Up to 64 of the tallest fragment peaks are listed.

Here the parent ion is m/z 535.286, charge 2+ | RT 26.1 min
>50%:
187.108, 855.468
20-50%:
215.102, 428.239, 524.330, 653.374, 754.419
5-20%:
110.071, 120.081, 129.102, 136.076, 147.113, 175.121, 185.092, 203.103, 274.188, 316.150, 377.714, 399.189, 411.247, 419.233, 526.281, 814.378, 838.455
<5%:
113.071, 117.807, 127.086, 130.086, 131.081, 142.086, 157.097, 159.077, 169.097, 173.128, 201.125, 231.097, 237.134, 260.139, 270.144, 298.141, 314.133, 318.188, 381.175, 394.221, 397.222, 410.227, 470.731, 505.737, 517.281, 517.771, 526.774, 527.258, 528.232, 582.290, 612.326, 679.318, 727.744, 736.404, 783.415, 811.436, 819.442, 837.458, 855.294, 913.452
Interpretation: DVTTELHVR (prob. 99%)
Formula: C45H76N14O16
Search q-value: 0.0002
Organism: Mus musculus
Neutral mass: 1068.557 Da
Peaks accounted for:
ion	m/z
a2	187.108
y7	855.468
y6	754.419
y5	653.374
b2	215.102
y7²⁺	428.239
y4	524.330
y3	411.247
y1	175.121
y7-H2O²⁺	419.233
precursor-H2O²⁺	526.281
y2	274.188
y6²⁺	377.714
internal-TT	203.103
b3	316.150
internal-TT-H2O	185.092
H immonium	110.071
b4-H2O	399.189
b3-H2O	298.141
internal-HV	237.134
b5-H2O	528.232
y7-H2O	837.458
precursor-NH3²⁺	526.774
y6-H2O	736.404
y5-H2O²⁺	318.188
internal-VT-CO	173.128
internal-TE	231.097
y3-NH3	394.221
internal-VT	201.125

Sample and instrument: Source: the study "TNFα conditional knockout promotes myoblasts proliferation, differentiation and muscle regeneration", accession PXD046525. The material is from Mus musculus. Digestion enzyme: trypsin. Mass spectrometer: Orbitrap Exploris 480. Fragmentation method: HCD.